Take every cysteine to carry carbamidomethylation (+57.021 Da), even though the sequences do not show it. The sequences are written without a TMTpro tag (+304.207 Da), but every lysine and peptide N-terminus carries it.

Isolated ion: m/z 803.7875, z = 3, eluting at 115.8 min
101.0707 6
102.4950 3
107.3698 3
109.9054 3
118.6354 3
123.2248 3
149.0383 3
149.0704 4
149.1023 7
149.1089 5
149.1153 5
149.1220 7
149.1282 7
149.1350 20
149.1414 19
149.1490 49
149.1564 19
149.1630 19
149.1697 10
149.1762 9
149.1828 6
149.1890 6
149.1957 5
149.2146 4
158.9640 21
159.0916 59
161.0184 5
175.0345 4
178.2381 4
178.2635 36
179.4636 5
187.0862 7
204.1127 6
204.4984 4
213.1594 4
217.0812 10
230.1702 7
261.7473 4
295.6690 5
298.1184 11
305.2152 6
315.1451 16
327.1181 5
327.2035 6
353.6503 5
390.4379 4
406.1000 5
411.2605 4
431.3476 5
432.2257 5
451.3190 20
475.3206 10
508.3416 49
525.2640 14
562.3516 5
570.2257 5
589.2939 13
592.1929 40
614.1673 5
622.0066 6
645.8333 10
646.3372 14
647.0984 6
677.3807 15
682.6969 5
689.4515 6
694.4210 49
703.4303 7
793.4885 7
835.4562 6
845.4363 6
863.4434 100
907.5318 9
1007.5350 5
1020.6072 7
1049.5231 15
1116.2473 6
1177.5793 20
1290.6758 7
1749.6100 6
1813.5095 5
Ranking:
1. GLSDGEWQLVLNVWGK, probability 0.99
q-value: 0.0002
Annotation:
- b6, 863.4434
- immonium W, 159.0916
- y3, 694.4210
- y2, 508.3416
- b8, 1177.5793
- y1, 451.3190
- b4, 677.3807
- b7, 1049.5231
- b2, 475.3206
- y5, 907.5318
- y6, 1020.6072
- y4, 793.4885
- b9, 1290.6758
- internal-VLN, 327.2035
- immonium Q, 101.0707
- intact tag, 305.2152
- b6-H2O, 845.4363
- b3, 562.3516

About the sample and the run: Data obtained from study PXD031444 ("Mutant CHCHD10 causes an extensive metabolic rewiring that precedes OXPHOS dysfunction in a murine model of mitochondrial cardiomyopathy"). Sample species: Mus musculus. The sample: material: heart. Digestion was done with trypsin. Mass spectrometer: Orbitrap Fusion Lumos. Fragmentation method: HCD.